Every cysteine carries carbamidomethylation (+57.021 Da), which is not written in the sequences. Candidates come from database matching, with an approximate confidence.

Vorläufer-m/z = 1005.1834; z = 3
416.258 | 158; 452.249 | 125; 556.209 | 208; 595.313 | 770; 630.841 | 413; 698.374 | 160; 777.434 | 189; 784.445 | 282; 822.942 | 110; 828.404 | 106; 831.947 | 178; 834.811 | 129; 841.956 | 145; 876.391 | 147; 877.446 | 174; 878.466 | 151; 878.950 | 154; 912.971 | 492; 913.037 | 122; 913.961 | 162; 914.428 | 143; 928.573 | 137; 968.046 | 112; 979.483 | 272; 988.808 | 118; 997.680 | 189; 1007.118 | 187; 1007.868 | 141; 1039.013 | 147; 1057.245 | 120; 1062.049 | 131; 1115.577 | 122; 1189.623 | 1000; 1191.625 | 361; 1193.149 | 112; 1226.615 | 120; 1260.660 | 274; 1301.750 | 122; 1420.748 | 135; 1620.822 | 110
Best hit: ESAQVLRPGSPASLTCVAPLSDVDFQLR
Reliability: probable, 90%
PTMs: only the fixed ones
Elemental formula: C130H213N37O43S
Bonds covered: 7 of 27
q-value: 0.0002
Measured neutral mass: 3012.528 Da
Order not fixed by the main ion series: E1-R7, P8-L14, T15-V17, P19-L20, S21-D22, V23-F25, Q26-R28
Marked peaks: {"y(3)": 416.258, "y(6)": 777.434, "y(8)": 979.483, "y(10)": 1189.623, "y(10)(2+)": 595.313, "y(11)": 1260.660, "y(11)(2+)": 630.841, "y(14)": 1620.822, "y(21)(2+)": 1115.577, "b(7)": 784.445, "b(17)(2+)": 877.446, "b(18)(2+)": 912.971}

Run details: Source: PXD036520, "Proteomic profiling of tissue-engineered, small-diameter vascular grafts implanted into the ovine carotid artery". Species sampled: Ovis aries. Proteins were proteolysed with trypsin. Data acquired on timsTOF Pro.